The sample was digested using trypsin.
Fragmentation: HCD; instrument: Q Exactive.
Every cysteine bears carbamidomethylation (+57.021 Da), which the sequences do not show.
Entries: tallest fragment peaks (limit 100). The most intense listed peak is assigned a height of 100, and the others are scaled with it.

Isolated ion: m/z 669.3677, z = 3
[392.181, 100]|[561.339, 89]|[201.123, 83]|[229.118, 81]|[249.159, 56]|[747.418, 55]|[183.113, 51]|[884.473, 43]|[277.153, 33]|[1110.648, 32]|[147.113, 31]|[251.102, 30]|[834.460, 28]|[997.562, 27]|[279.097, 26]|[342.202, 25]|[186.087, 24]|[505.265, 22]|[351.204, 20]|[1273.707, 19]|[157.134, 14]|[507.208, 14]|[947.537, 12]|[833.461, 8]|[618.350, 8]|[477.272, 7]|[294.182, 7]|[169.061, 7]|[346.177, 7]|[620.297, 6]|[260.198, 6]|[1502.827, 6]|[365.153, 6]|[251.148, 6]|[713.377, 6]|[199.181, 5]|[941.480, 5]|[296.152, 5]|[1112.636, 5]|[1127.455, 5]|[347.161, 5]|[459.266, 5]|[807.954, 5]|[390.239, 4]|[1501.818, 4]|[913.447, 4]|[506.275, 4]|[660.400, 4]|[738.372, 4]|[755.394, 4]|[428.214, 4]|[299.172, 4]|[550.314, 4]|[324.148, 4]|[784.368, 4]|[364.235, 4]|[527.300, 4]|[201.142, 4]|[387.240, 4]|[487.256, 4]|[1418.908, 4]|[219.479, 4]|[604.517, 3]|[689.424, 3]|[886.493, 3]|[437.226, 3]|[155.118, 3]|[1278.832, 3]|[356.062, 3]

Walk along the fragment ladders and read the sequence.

In neutral form, the 3+ precursor at m/z 669.3677 has a mass of 2005.081 Da.

y series from the C-terminal end, starting value H2O + H+ (19.018):
y1 147.113: +128.095 = K
y2 294.182: +147.069 = F
y3 351.204: +57.022 = G
y5 561.339: +210.135 = possibly L/I + P
y6 747.418: +186.079 = W
y7 884.473: +137.055 = H
y8 997.562: +113.089 = L/I
y9 1110.648: +113.086 = L/I
y10 1273.707: +163.059 = Y
y12 1501.818: +228.111 = possibly D + L/I, or E + V, or M + P
What is left from the last y ion to MH+: 504.27 = a gap that this step does not resolve

b series, N-terminal end first, starting from the mass of a proton (1.007):
b2 229.118: +228.111 = possibly D + L/I, or E + V, or M + P
b3 392.181: +163.063 = Y
b4 505.265: +113.084 = L/I
b5 620.297: +115.032 = D

Between the cleavages of b 620.297 and y 1273.707, by the precursor mass: 113.09 = L/I

That gives [228.111]YLDLYLLHW[210.135]GFK; these steps do not settle the rest. L is written for L/I.

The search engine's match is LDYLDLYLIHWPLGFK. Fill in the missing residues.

The gap of 228.111 is LD, calculated 228.111.
The gap of 210.135 is PL, calculated 210.137.
Total: 2005.071 Da calculated, 2005.081 Da from the precursor.

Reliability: confident, 99%
What each peak is: 147.11: y1, 201.12: a2, 229.12: b2, 251.10: int DY-CO, 251.15: int IH, 277.15: y2-NH3, 279.10: int DY, 294.18: y2, 296.15: int HW-CO, 324.15: int HW, 342.20: int LDL, 351.20: y3, 364.24: int LIH, 390.24: int LYL, 392.18: b3, 437.23: int IHW, 477.27: a4, 487.26: b4-H2O, 505.27: b4, 507.21: int DYLD, 527.30: int YLIH, 550.31: int LIHW, 561.34: y5, 620.30: b5, 747.42: y6, 807.95: y13^2, 884.47: y7, 997.56: y8, 1110.65: y9, 1273.71: y10, 1501.82: y12, 1502.83: y12 iso1